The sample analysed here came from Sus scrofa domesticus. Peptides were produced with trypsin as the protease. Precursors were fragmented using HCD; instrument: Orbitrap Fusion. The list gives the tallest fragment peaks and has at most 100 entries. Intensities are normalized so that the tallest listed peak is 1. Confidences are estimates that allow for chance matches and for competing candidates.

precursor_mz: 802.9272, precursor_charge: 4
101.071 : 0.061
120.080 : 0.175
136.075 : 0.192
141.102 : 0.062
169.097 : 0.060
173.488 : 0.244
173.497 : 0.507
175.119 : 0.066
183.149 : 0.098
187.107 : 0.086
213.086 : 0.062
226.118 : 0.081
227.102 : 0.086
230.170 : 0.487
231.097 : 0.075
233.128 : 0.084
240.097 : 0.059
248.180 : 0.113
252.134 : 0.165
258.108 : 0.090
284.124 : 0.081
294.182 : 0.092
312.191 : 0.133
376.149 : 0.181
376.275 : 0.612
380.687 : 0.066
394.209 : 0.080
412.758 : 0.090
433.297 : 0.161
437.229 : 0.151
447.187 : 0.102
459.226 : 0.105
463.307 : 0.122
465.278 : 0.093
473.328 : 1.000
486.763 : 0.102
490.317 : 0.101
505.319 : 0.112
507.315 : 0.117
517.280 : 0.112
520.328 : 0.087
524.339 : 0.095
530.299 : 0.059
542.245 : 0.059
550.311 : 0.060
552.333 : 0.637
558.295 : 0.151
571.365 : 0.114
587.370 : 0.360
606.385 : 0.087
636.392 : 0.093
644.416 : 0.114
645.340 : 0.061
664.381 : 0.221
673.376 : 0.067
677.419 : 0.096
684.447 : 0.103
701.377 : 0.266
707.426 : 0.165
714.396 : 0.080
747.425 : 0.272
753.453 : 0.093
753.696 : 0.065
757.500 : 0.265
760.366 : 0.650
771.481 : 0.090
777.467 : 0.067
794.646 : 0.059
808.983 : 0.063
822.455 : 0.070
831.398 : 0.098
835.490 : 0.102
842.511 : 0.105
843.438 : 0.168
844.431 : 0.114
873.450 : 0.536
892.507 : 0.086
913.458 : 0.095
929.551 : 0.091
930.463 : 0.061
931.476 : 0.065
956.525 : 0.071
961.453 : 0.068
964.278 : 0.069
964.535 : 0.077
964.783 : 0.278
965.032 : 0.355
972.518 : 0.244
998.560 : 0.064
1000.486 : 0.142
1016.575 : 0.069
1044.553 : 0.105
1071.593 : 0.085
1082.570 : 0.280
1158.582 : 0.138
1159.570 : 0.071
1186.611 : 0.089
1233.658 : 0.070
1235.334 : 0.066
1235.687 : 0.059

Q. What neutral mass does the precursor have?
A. Result 3207.680 Da; calc: (m/z − 1.00728) × 4.

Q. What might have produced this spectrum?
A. [+229.1629]-TADQDLVVDVGQPLTM[+15.9949]VVPYDAYPK[+229.1629] [very strong]

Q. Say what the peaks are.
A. Imm-Q (101.071) | Imm-Y (136.075) | intact tag (230.170) | internal-PLT-H2O (294.182) | internal-PLT (312.191) | internal-PYD (376.149) | y1 (376.275) | internal-PYDA (447.187) | internal-PLTM[+15.9949] (459.226) | y2 (473.328) | b3 (517.280) | internal-PLTM[+15.9949]V (558.295) | y3 (636.392) | b4 (645.340) | y4 (707.426) | b5 (760.366) | y5 (822.455) | b6 (873.450) | b7 (972.518) | b8 (1071.593) | y7 (1082.570) | b9 (1186.611)

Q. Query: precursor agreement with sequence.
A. The m/z should be 802.9268 in theory, so the error is +0.6 ppm.